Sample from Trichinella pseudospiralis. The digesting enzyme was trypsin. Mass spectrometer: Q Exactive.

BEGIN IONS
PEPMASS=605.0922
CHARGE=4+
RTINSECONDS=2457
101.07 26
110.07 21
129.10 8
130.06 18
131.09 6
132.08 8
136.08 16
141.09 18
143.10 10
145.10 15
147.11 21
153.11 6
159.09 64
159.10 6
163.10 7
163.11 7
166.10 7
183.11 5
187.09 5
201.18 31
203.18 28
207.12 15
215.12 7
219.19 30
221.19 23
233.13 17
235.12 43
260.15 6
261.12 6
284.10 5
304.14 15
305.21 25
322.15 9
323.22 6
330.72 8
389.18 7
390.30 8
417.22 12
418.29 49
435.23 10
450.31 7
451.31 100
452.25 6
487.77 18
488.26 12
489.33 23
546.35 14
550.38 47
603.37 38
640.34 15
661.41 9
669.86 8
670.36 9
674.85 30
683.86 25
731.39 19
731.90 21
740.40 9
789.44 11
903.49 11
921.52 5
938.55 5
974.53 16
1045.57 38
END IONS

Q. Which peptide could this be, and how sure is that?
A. [+304.2054]-IAGGWNAAPHSLPYQVK[+304.2054] - 90% / [+304.2054]-IAGGWNAAPHSIPYQVK[+304.2054] - 5%
The sequence fits with Ile and with Leu.

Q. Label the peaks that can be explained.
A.
Q immonium: 101.07
H immonium: 110.07
Y immonium: 136.08
W immonium: 159.09
internal PH-CO: 207.12
internal PY-CO: 233.13
internal PH: 235.12
internal PY: 261.12
internal PHS-H2O: 304.14
cleaved tag: 305.21
internal PHS: 322.15
internal PYQ: 389.18
a1: 390.30
b1: 418.29
y1: 451.31
b2: 489.33
b3: 546.35
y2: 550.38
b4: 603.37
b10++: 640.34
y3-NH3: 661.41
b11-H2O++: 674.85
b11++: 683.86
b12-H2O++: 731.39
b12-NH3++: 731.90
b12++: 740.40
b5: 789.44
b6: 903.49
y5-NH3: 921.52
y5: 938.55
b7: 974.53
b8: 1045.57